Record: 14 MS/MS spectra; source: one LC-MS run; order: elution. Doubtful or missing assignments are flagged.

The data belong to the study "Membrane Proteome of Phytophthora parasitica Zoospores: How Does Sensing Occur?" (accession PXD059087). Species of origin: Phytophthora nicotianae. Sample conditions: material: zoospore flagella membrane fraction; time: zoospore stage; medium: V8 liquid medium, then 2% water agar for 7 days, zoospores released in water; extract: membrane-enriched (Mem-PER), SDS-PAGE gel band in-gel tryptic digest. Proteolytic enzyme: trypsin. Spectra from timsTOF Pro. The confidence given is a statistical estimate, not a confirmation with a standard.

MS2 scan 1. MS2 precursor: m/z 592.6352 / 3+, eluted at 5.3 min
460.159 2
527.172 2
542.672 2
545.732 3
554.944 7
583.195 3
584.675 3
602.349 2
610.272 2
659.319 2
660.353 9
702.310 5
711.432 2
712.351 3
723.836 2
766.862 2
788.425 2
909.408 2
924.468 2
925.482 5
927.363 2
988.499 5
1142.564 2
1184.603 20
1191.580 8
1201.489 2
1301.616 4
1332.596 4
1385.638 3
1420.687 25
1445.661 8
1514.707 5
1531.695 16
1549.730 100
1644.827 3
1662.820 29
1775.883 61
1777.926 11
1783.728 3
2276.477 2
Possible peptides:
#1 LIETQHEHQAEQ(+0.98)LAK - favoured
#2 LIETQHEHQ(+0.98)AEQLAK - outside chance
The doubt is over which residue is modified.
Fragment annotation, assuming the first: 554.944 is y14^3, 660.353 is y6, 766.862 is y13-NH3^2, 788.425 is y7, 925.482 is y8, 988.499 is b8, 1191.580 is y10, 1301.616 is y11-H2O, 1420.687 is y12, 1445.661 is b12, 1531.695 is y13-H2O, 1549.730 is y13, 1644.827 is y14-H2O, 1662.820 is y14

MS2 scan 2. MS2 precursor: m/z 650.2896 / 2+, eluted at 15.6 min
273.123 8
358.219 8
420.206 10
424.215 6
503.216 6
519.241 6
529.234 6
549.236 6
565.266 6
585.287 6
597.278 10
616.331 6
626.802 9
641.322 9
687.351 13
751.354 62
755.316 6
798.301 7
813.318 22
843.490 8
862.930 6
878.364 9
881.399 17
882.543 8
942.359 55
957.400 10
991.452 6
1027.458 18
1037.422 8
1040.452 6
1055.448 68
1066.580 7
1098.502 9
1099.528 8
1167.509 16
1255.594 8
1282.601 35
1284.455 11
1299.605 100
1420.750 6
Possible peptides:
#1 MLIEQ(+0.98)C(+57.02)TEM(+15.99)K - uncertain
Fragment annotation: 358.219 is b3, 813.318 is y6, 942.359 is y7, 1037.422 is y8-H2O, 1055.448 is y8

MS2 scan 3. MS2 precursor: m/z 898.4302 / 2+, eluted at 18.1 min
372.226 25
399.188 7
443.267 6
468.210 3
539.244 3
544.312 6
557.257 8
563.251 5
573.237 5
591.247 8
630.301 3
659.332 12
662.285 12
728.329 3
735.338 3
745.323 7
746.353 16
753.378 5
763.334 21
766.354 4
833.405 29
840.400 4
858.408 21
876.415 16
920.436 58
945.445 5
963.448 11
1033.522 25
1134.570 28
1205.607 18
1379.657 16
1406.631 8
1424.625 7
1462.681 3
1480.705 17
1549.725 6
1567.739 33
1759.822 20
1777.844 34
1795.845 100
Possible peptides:
#1 DISTC(+71.04)ATLSSSDTAPQK - probable
Modifications: propionamide on C5
Mass error: +8.5 ppm
Bonds covered: 11 of 16
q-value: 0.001
Residues whose order the peaks leave open: D1-I2, S10-D12, P15-K17
Fragment annotation: 372.226 is y3, 399.188 is b4-H2O, 443.267 is y4, 544.312 is y5, 563.251 is a5, 573.237 is b5-H2O, 591.247 is b5, 662.285 is b6, 735.338 is a7, 745.323 is b7-H2O, 763.334 is b7, 833.405 is y8, 858.408 is b8-H2O, 876.415 is b8, 920.436 is y9, 945.445 is b9-H2O, 963.448 is b9, 1033.522 is y10, 1134.570 is y11, 1205.607 is y12, 1379.657 is y13, 1424.625 is b14, 1462.681 is y14-H2O, 1480.705 is y14, 1549.725 is y15-H2O, 1567.739 is y15, 1795.845 is precursor

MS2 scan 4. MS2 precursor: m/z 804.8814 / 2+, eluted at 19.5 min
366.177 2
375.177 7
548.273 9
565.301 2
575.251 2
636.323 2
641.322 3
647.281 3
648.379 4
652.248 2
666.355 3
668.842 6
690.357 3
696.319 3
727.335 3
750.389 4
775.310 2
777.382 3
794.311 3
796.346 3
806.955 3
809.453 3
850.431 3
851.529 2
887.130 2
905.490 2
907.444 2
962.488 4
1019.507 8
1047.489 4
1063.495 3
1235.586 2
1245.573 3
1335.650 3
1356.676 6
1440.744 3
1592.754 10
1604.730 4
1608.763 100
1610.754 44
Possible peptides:
#1 C(+71.04)VTSQGPGTAMAMGVK - uncertain
Fragment annotation: 375.177 is b3, 636.323 is y6, 647.281 is b6, 962.488 is y10, 1019.507 is y11, 1335.650 is y14, 1608.763 is precursor

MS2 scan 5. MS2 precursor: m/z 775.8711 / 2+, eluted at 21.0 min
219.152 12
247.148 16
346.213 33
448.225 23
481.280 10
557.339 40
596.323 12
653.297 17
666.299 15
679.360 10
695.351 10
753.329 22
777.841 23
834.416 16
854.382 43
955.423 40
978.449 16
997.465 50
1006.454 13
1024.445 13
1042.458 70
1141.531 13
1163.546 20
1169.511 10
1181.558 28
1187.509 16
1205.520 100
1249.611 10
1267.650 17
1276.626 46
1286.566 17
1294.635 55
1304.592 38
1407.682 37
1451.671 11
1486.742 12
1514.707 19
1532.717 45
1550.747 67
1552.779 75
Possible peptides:
#1 VFVYSTTSW(+31.99)GM(+15.99)PK - probable
Modifications: dioxidation on W9 and oxidation on M11
Mass error: +9.9 ppm
Bonds covered: 9 of 12
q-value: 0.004
Residues whose order the peaks leave open: G10-K13
Fragment annotation: 219.152 is a2, 247.148 is b2, 346.213 is b3, 448.225 is y4, 596.323 is b5, 666.299 is y5, 679.360 is b6-H2O, 753.329 is y6, 854.382 is y7, 955.423 is y8, 1024.445 is y9-H2O, 1042.458 is y9, 1141.531 is y10-CH4SO, 1187.509 is y10-H2O, 1205.520 is y10, 1286.566 is y11-H2O, 1304.592 is y11, 1451.671 is y12

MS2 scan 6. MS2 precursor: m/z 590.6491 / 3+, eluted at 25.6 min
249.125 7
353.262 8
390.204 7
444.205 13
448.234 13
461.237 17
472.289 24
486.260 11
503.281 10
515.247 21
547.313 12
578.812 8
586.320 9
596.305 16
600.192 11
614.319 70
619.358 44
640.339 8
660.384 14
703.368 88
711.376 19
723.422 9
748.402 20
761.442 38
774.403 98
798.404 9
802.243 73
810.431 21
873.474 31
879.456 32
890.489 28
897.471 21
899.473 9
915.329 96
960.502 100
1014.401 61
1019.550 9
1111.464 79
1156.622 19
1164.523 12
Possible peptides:
#1 VAVSQ(+0.98)QPVSVAIEADQK - favoured
#2 VAVSQQ(+0.98)PVSVAIEADQK - outside chance
The doubt is over which residue is modified.
Fragment annotation, assuming the first: 390.204 is y3, 444.205 is y4-NH3, 461.237 is y4, 486.260 is b5, 578.812 is y11^2, 586.320 is a6, 596.305 is b6-H2O, 614.319 is b6, 703.368 is y6, 711.376 is b7, 774.403 is y7, 810.431 is b8, 873.474 is y8, 879.456 is b9-H2O, 897.471 is b9, 960.502 is y9, 1156.622 is y11

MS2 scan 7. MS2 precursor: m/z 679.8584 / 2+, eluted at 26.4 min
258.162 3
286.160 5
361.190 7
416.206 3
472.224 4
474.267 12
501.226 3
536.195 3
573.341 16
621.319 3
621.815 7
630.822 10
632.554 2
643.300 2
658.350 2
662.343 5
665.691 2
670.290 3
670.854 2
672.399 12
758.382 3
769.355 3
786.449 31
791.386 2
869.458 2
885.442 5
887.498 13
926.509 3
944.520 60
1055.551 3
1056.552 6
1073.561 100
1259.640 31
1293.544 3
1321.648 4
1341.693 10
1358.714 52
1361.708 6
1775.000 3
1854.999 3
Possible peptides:
#1 VWEGTNVVLEGR - secure
Modifications: none
Mass error: +2.4 ppm
Bonds covered: 9 of 11
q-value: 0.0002
Residues whose order the peaks leave open: E10-R12
Fragment annotation: 258.162 is a2, 286.160 is b2, 361.190 is y3, 472.224 is b4, 474.267 is y4, 573.341 is y5, 621.319 is y11-H2O^2, 621.815 is y11-NH3^2, 670.290 is b6-NH3, 670.854 is precursor-H2O^2, 672.399 is y6, 769.355 is b7-NH3, 786.449 is y7, 885.442 is b8, 887.498 is y8, 926.509 is y9-H2O, 944.520 is y9, 1055.551 is y10-H2O, 1056.552 is y10-NH3, 1073.561 is y10, 1259.640 is y11, 1358.714 is precursor

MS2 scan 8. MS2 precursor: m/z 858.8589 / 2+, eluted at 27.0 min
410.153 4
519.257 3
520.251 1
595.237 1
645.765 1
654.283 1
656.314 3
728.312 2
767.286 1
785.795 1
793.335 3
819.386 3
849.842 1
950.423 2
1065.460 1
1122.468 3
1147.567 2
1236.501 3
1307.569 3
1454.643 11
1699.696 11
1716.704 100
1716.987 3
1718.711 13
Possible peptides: no confident match

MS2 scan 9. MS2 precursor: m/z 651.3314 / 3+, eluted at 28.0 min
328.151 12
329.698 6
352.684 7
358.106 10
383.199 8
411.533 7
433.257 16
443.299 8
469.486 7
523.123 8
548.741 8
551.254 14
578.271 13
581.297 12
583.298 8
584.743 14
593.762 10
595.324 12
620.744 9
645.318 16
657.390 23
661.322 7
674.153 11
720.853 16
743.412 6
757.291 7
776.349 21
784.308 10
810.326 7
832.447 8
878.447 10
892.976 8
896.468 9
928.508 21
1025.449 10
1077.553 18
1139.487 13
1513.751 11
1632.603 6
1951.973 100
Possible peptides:
#1 TPEIASYDFN(+0.98)GVVDPAKK - probable
Modifications: deamidation on N10
Mass error: +7.6 ppm
Bonds covered: 6 of 17
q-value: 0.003
Residues whose order the peaks leave open: T1-E3, I4-A5, S6-F9, G11-V12, V13-D14, P15-K18
Fragment annotation: 328.151 is b3, 443.299 is y4, 581.297 is b6-H2O, 645.318 is precursor-H2O^3, 657.390 is y6, 661.322 is PEIASY internal, 720.853 is y13^2, 928.508 is y9, 1139.487 is b10, 1951.973 is precursor

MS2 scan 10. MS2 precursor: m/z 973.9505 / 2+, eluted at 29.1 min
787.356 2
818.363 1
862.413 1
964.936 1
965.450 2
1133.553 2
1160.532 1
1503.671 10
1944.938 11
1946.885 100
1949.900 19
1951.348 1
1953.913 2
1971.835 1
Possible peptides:
#1 WGSLPMN(+0.98)GQLSC(+57.02)EGPQGK - uncertain
Fragment annotation: 787.356 is b7, 964.936 is precursor-H2O^2, 1160.532 is y11, 1503.671 is y14, 1946.885 is precursor

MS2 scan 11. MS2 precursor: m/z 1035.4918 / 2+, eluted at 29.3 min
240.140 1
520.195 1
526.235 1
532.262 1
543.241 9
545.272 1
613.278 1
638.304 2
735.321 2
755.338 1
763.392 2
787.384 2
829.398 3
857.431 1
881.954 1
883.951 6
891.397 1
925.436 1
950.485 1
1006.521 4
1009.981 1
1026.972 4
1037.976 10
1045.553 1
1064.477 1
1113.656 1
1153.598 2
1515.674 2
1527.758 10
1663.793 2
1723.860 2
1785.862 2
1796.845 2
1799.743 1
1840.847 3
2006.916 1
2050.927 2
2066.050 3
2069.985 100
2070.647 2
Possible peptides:
#1 EGVQEPNYFGSVTQ(+0.98)ASTVR - uncertain
Fragment annotation: 543.241 is b5, 763.392 is y7, 1006.521 is y10, 1026.972 is precursor-NH3^2, 1064.477 is b9, 1153.598 is y11, 1527.758 is y14, 2069.985 is precursor

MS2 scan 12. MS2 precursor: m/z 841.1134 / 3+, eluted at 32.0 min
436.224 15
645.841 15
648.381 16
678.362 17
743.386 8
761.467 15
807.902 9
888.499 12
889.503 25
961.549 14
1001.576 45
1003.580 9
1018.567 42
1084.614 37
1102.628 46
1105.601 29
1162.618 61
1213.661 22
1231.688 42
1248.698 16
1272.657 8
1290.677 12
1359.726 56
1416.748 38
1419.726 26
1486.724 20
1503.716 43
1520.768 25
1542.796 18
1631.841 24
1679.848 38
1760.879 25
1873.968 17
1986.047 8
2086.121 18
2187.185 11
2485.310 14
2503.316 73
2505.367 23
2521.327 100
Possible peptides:
#1 APIHTSAPLLTEQGSGAEILVTGMK - secure
Modifications: none
Mass error: -2.9 ppm
Bonds covered: 14 of 24
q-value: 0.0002
Residues whose order the peaks leave open: A1-A7, P8-L9, L20-V21, G23-K25
Fragment annotation: 436.224 is y4, 645.841 is y13^2, 648.381 is y6, 678.362 is b7, 743.386 is b15-H2O^2, 761.467 is y7, 807.902 is b17-NH3^2, 888.499 is b9, 961.549 is y9, 1001.576 is b10, 1018.567 is y10, 1084.614 is b11-H2O, 1102.628 is b11, 1105.601 is y11, 1162.618 is y12, 1213.661 is b12-H2O, 1231.688 is b12, 1272.657 is y13-H2O, 1290.677 is y13, 1359.726 is b13, 1416.748 is b14, 1419.726 is y14, 1503.716 is y15-NH3, 1520.768 is y15, 1542.796 is b16-H2O, 1631.841 is b17, 1760.879 is b18, 1873.968 is b19, 2086.121 is b21, 2187.185 is b22, 2521.327 is precursor

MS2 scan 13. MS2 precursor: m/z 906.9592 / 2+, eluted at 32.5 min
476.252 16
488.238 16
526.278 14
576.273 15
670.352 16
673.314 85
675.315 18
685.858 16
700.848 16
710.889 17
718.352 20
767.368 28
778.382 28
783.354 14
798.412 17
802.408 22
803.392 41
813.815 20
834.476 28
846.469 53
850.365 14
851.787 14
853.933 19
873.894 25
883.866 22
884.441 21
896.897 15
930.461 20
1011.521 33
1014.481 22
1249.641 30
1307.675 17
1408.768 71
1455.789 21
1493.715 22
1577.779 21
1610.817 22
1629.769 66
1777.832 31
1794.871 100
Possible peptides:
#1 GEATFENTQNFIAEIK via the M+1 peak - uncertain
#2 HQM(+15.99)LFPIQPSALNTEA - outside chance
Different peptides fit this precursor.
Fragment annotation, assuming the first: 718.352 is y12-H2O^2, 834.476 is y7, 850.365 is b8

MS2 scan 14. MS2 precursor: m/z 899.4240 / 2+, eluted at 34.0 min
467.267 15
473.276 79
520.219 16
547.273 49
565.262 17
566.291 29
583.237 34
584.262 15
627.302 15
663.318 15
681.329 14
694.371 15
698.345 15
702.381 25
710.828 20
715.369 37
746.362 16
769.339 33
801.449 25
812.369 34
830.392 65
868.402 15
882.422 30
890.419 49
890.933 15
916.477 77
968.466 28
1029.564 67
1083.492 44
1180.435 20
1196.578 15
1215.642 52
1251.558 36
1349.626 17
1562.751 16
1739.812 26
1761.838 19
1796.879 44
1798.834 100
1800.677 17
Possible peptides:
#1 FIAYADMGVDPAPAATST - probable
Modifications: none
Mass error: +2.4 ppm
Bonds covered: 6 of 17
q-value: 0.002
Residues whose order the peaks leave open: F1-A5, G8-V9, P11-A12, P13-T18
Fragment annotation: 547.273 is y6, 566.291 is b5, 663.318 is b6-H2O, 681.329 is b6, 715.369 is y8, 812.369 is b7, 830.392 is y9, 890.419 is precursor-H2O^2, 968.466 is b9, 1083.492 is b10, 1251.558 is b12